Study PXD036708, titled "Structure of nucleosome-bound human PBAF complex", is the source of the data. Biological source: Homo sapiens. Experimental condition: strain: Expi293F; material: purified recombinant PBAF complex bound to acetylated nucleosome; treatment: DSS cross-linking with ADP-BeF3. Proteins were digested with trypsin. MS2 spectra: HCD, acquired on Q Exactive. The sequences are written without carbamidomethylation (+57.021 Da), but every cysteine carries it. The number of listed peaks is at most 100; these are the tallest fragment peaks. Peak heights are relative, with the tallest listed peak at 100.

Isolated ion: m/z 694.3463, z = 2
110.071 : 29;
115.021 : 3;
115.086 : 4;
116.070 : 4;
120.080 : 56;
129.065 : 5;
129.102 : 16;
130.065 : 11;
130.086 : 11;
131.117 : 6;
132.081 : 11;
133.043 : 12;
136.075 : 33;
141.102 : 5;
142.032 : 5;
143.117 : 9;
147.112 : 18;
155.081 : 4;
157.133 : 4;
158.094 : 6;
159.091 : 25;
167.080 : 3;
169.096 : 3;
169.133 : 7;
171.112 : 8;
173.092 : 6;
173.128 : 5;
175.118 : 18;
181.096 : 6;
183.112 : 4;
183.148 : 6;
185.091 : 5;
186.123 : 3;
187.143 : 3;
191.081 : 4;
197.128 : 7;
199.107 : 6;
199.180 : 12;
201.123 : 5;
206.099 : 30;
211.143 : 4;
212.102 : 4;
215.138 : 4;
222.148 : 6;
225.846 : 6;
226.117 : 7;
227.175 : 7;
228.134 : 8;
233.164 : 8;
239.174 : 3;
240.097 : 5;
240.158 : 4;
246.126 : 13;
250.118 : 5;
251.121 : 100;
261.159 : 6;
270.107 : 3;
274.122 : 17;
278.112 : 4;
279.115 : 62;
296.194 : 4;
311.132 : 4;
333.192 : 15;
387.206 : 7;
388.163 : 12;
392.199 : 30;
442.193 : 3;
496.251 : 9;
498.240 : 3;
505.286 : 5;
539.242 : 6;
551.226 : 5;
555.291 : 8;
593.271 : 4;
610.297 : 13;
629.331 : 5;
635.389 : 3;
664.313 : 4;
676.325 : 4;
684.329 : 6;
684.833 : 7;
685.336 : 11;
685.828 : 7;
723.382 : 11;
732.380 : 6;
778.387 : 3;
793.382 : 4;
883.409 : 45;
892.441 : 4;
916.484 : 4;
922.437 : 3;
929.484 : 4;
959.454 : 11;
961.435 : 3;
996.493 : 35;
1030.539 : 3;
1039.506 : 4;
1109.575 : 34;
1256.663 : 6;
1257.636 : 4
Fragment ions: 147.112: y1 +K; 333.192: y2 +W; 496.251: y3 +Y; 610.297: y4 +N; 723.382: y5 +L; 883.409: y6 +C; 996.493: y7 +L; 1109.575: y8 +L; 555.291: y8 2+; 1256.663: y9 +F; 279.115: b2 +MF; 392.199: b3 +L; 505.286: b4 +L; 778.387: b6 +CL; 892.441: b7 +N; 129.102: y1-H2O; 130.086: y1-NH3; 593.271: y4-NH3; 251.121: a2; 685.336: precursor-H2O 2+; 685.828: precursor-NH3 2+; 199.180: internal LL-CO; 227.175: internal LL; 228.134: internal LN; 233.164: internal FL-CO; 246.126: internal LC-CO; 250.118: internal NY-CO; 261.159: internal FL; 274.122: internal LC; 278.112: internal NY; 387.206: internal LLC; 388.163: internal CLN; 551.226: internal CLNY; 120.080: Imm-F; 133.043: Imm-C(cam); 136.075: Imm-Y; 159.091: Imm-W
Suggested sequence: MFLLCLNYWK
Estimated confidence: 0.99
Modified residues: only the fixed ones
Theoretical neutral mass: 1386.6828 Da
Precursor error: -3.4 ppm
Intensity explained: 64%
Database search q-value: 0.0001
Precursor neutral mass: 1386.678 Da
Order taken from the database: none